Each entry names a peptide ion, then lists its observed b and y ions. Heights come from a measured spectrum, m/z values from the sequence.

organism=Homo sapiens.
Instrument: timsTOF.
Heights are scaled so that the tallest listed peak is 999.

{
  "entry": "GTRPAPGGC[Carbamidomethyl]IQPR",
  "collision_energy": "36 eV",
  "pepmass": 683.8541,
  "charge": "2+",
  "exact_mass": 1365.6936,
  "peaks": [[884.441, 999, "y8"], [315.178, 709, "b3"], [854.394, 666, "b9"], [955.478, 536, "y9"], [694.363, 405, "b8"], [1052.531, 348, "y10"], [787.388, 130, "y7"]]
}

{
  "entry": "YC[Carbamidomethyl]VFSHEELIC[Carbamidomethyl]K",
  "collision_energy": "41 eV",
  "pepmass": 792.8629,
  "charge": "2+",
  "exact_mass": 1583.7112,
  "peaks": [[307.143, 999, "y2"], [324.101, 987, "b2"], [1162.556, 868, "y9"], [791.397, 714, "y6"], [423.170, 606, "b3"], [1278.582, 511, "b10"], [928.456, 428, "y7"], [1015.488, 321, "y8"], [1165.498, 262, "b9"]]
}

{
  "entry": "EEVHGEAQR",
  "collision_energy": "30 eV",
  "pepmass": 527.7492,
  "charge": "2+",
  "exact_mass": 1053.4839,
  "peaks": [[697.338, 999, "y6"], [259.092, 655, "b2"], [796.406, 642, "y7"], [752.321, 536, "b7"], [560.279, 503, "y5"], [503.257, 470, "y4"], [303.178, 430, "y2"], [374.215, 377, "y3"], [681.284, 337, "b6"]]
}

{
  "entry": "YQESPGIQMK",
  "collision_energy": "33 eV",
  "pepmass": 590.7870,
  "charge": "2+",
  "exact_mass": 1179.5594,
  "peaks": [[889.445, 999, "y8"], [406.212, 823, "y3"], [673.370, 805, "y6"], [519.296, 745, "y4"], [760.402, 557, "y7"], [292.129, 442, "b2"], [421.172, 291, "b3"], [508.204, 285, "b4"], [576.317, 285, "y5"]]
}

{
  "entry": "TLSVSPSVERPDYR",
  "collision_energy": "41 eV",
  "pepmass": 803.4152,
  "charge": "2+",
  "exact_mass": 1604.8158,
  "peaks": [[338.182, 999, "y2"], [550.262, 999, "y4"], [900.467, 833, "b9"], [835.406, 714, "y6"], [1118.559, 559, "y9"], [1268.648, 464, "b12"], [1205.591, 345, "y10"], [453.209, 297, "y3"]]
}